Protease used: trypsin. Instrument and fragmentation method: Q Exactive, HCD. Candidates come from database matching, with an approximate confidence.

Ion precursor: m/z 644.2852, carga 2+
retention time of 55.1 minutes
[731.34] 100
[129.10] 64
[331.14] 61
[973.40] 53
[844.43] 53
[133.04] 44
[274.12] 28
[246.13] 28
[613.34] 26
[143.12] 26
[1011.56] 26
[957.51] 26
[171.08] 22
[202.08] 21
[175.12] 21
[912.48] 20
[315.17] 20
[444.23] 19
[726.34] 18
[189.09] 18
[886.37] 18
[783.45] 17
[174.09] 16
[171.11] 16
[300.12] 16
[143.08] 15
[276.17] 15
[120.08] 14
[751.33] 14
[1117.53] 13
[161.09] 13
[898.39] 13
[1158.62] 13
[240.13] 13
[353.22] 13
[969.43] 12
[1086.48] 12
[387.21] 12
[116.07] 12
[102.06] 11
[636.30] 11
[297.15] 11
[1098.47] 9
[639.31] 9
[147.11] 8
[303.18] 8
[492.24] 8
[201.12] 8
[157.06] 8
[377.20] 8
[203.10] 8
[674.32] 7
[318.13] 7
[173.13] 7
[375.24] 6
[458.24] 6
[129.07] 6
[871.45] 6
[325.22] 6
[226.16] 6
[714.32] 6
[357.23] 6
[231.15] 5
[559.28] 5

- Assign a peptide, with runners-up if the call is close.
  NSLSC(cam)SFSETR (prob. 99%)

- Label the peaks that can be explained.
  102.06 E immonium | 120.08 F immonium | 133.04 C(cam) immonium | 174.09 a2 | 175.12 y1 | 202.08 b2 | 276.17 y2 | 297.15 b3-H2O | 300.12 internal-SET-H2O | 315.17 b3 | 318.13 internal-SET | 492.24 y4 | 639.31 y5 | 726.34 y6 | 886.37 y7 | 973.40 y8 | 1086.48 y9
Further peaks fit a co-eluting peptide: AVC(cam)LIGNQEQR, 2+, precursor 644.33. Ions: 171.11 b2 | 303.18 y2 | 331.14 b3 | 444.23 b4 | 674.32 y5 | 731.34 y6 | 844.43 y7 | 957.51 y8 | 1117.53 y9